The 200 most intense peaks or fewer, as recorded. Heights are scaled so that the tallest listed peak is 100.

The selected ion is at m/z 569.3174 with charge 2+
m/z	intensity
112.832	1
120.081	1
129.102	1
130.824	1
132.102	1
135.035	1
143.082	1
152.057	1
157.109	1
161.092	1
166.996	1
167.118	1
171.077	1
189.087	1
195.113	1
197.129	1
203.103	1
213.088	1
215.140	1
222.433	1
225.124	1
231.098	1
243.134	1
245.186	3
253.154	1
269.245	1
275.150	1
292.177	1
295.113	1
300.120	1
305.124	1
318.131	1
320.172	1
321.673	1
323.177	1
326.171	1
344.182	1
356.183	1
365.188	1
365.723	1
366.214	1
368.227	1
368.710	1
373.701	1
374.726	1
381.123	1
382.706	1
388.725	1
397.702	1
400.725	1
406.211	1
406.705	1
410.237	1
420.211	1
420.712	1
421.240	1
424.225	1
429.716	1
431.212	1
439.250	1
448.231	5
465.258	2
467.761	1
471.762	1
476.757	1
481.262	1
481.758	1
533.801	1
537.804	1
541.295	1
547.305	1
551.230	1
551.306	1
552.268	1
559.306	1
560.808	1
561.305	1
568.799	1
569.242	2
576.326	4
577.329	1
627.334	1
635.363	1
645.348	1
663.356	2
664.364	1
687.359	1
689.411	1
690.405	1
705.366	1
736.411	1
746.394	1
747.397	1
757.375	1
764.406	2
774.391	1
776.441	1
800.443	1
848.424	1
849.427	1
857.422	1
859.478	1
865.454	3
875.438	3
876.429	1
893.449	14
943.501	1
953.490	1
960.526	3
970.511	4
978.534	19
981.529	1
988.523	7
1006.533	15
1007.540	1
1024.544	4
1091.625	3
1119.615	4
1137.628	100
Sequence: RYQKSTELL, 99%
Modifications: none
Elemental formula: C50H84N14O16
Monoisotopic mass: 1136.6190 Da
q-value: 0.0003
Observed mass: 1136.620 Da
Order not shown by the fragments: none
Fragment assignments: p = 1137.628, a8 = 978.534, b8 = 1006.533, b7 = 893.449, b8-H2O = 988.523, b3 = 448.231, b4 = 576.326, b7-H2O = 875.438, y2 = 245.186, a7 = 865.454, b6 = 764.406, b5 = 663.356, b6-H2O = 746.394, b5-H2O++ = 323.177, internal-TEL = 344.182, b2 = 320.172, internal-STE-H2O = 300.120, y1 = 132.102, y6 = 690.405, a6 = 736.411, b5-H2O = 645.348, b7-NH3 = 876.429, y7-H2O++ = 400.725, b6-H2O++ = 373.701, b6++ = 382.706, internal-STEL = 431.212, internal-STE = 318.131, a5 = 635.363, y8 = 981.529, a2 = 292.177, b6-H2O isotope = 747.397, internal-TEL-H2O = 326.171, b4 isotope = 577.329, p-NH3++ = 560.808, b8 isotope = 1007.540, b5 isotope = 664.364

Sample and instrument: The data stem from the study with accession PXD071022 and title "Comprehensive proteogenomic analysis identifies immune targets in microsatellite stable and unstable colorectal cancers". Sample organism: Homo sapiens. Conditions of this sample: material: primary tumor tissue (colon); clinical group: mucinous adenocarcinoma; extract: HLA class I peptides (W6/32 immunoprecipitation). Measurement was carried out with no protease digestion. The measurements were made on Orbitrap Ascend.